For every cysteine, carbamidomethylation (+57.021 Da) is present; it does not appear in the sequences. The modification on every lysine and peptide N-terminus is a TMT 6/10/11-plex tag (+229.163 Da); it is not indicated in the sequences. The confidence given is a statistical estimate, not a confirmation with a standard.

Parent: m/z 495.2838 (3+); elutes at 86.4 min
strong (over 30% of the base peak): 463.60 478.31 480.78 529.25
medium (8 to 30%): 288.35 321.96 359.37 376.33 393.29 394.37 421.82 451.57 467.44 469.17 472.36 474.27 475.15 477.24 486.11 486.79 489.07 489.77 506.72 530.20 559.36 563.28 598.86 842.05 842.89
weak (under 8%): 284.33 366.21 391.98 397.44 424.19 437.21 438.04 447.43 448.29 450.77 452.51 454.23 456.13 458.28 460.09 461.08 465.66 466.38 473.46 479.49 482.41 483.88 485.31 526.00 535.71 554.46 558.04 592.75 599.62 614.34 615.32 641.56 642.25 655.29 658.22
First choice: EAEPGELGIALR, 0.98
Mods: only the fixed ones
Monoisotopic mass: 1482.8245 Da
Precursor error: +3.4 ppm
Share of listed intensity explained: 48%
Bond coverage: 5 of 11
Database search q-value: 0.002
From protein: Ephrin-B3 (EFNB3, Q15768)
Location: 287-298
Observed mass: 1482.830 Da
Marked peaks:
m/z 288.35: y2
m/z 321.96: y6++
m/z 359.37: y3 or b1
m/z 421.82: b6++
m/z 463.60: y9++
m/z 472.36: y4
m/z 473.46: y4 isotope
m/z 478.31: b7++
m/z 506.72: b8++
m/z 529.25: y5
m/z 530.20: y5 isotope
m/z 559.36: b3
m/z 563.28: y11++ or b9++
m/z 598.86: b10++

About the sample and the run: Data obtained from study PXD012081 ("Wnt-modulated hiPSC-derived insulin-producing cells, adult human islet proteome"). The sample derives from Homo sapiens. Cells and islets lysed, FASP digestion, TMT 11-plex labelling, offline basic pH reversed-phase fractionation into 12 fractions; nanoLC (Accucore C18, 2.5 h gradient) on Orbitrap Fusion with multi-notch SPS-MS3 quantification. Sample conditions: run type: fraction series; material: hiPSC-derived pancreatic endocrine cells and adult pancreatic islets (mixed in TMT pool); extract: basic pH reversed-phase peptide fraction. Proteolytic enzyme: trypsin. The fragmentation method was CID, and the measurements were made on Orbitrap Fusion. The fragment scans are low resolution (about ±0.5 m/z).